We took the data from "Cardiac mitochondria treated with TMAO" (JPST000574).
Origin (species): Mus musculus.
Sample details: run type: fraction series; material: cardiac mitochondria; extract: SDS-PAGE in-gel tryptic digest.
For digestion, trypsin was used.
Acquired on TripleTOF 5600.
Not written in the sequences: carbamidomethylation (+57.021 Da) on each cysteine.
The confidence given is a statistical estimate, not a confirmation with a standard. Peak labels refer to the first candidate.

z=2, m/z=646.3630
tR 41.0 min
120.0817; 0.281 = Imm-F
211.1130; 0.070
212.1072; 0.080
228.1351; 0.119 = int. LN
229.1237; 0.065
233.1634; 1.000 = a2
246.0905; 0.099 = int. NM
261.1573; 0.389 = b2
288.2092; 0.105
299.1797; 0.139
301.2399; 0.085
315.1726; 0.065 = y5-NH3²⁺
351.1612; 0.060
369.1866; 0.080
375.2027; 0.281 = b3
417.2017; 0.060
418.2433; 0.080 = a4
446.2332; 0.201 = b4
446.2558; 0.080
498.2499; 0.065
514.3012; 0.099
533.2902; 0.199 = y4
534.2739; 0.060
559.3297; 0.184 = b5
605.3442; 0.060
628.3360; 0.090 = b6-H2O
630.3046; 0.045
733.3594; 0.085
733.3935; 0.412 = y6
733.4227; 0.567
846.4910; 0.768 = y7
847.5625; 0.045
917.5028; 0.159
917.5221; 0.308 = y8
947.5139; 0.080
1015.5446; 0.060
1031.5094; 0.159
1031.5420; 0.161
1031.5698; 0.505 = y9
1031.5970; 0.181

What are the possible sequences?
1. FLNALSLNMIR	99%

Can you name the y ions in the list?
y4, y6, y7, y8 and y9.

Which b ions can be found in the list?
b2, b3, b4 and b5.

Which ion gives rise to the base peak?
Identity of m/z 233.1634: a2 - the first 2 residues (FL), charge 1+, minus CO.